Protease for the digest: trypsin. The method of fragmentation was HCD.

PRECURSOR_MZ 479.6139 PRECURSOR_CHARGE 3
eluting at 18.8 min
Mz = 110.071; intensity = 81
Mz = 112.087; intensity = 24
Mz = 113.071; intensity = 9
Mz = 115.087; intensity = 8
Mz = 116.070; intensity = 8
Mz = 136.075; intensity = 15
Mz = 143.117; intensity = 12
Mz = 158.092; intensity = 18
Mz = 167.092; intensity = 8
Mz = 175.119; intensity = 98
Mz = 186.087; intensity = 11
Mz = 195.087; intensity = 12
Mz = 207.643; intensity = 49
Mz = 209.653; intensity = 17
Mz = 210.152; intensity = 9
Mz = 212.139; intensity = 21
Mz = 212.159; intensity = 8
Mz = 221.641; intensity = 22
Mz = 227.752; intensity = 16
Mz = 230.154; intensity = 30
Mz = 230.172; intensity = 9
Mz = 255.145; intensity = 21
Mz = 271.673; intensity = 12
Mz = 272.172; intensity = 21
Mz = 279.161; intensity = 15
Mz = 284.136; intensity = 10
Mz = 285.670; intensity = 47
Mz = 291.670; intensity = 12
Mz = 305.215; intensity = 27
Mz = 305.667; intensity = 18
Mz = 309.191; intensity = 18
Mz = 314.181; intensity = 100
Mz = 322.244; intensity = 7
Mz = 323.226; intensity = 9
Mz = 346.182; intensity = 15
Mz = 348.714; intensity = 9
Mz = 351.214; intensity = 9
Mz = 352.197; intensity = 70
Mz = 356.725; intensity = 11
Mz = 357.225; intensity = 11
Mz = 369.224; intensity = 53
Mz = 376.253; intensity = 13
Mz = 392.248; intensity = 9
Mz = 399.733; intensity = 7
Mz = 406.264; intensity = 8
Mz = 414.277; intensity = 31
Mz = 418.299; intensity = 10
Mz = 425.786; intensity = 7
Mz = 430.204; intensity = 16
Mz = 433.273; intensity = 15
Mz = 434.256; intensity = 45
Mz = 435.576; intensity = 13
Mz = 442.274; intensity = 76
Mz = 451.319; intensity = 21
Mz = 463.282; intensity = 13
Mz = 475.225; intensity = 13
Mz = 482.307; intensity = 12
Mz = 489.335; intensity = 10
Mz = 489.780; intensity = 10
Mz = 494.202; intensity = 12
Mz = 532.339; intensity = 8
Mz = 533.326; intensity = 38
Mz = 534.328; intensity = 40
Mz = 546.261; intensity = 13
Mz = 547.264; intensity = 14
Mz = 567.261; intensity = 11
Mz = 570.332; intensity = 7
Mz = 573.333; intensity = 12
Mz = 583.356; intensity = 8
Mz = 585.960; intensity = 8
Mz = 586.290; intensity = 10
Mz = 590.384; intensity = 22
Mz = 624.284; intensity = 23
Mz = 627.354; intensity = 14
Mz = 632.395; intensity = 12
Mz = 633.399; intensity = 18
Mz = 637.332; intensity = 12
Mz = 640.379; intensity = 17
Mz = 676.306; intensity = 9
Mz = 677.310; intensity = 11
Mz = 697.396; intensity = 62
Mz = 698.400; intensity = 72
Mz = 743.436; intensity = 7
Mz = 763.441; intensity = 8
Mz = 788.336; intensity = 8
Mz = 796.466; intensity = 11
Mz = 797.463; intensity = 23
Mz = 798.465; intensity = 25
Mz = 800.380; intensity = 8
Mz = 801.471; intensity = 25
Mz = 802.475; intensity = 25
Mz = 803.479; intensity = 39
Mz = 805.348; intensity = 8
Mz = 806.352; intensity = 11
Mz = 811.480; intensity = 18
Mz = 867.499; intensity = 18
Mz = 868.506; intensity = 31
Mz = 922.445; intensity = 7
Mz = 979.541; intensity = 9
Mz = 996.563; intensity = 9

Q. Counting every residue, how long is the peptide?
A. It has 11 residues.

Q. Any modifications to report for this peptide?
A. Yes, a TMTpro tag on the N-terminus.

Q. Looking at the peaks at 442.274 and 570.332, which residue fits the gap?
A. Difference 128.058, in line with glutamine (Q) (residue mass 128.059).

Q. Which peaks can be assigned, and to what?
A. 175.119 is y(1) +R; 272.172 is y(2) +P; 369.224 is y(3) +P; 482.307 is y(4) +L; 583.356 is y(5) +T; 640.379 is y(6) +G; 697.396 is y(7) +G; 867.499 is y(9) +GL; 434.256 is y(9)^2; 442.274 is b(1) +(tmtpro)-H; 221.641 is b(1)^2; 570.332 is b(2) +Q; 285.670 is b(2)^2; 627.354 is b(3) +G; 314.181 is b(3)^2; 797.463 is b(5) +LG; 158.092 is y(1)-NH3; 255.145 is y(2)-NH3; 351.214 is y(3)-H2O; 352.197 is y(3)-NH3; 305.667 is b(3)-NH3^2; 414.277 is a(1); 186.087 is int QG; 110.071 is imm(H); 112.087 is imm(R-NH3); 305.215 is intact tag

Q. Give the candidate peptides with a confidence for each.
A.
- (tmtpro)-HQGLGGTLPPR	99%

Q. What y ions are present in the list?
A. y1, y2, y3, y4, y5, y6, y7 and y9.

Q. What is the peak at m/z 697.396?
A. m/z 697.396 is due to y(7), that is, the last 7 residues (GGTLPPR), charge 1+.